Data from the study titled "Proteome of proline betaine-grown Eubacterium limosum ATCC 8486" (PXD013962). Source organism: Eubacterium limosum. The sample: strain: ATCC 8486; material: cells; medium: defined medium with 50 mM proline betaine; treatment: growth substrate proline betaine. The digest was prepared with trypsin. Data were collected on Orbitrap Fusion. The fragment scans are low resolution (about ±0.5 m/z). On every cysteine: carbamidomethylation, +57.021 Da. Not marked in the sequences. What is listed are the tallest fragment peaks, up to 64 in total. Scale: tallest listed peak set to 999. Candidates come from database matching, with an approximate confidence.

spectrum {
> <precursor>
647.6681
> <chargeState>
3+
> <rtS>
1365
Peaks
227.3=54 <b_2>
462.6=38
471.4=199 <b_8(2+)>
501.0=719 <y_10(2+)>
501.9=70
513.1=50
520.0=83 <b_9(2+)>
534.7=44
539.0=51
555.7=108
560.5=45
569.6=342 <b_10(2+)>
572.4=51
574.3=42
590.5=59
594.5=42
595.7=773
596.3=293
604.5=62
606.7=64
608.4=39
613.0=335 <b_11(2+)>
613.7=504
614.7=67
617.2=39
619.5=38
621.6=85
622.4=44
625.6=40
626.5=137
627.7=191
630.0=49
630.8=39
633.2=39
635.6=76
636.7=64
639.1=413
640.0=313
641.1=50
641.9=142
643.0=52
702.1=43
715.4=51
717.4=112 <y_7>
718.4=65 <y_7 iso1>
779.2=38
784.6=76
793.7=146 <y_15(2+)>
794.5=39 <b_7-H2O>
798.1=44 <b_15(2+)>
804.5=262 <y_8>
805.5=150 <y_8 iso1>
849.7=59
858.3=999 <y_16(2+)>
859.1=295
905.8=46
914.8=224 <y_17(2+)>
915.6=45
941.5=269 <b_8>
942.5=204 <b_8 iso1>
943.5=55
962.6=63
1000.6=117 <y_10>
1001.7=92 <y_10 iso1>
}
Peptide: ILEENRGEPVSGEALAEK
ID confidence: very high
Modifications: none; Chemical formula: C82H137N23O31; Theoretical neutral mass: 1939.9851 Da; Share of listed intensity explained: 47%; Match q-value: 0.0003; Protein: Bifunctional ligase/repressor BirA (birA, A0ABT5UWS8); Location: 10-27; Neutral mass: 1939.982 Da; Order taken from the database: E4-E8, G12-L15, A16-K18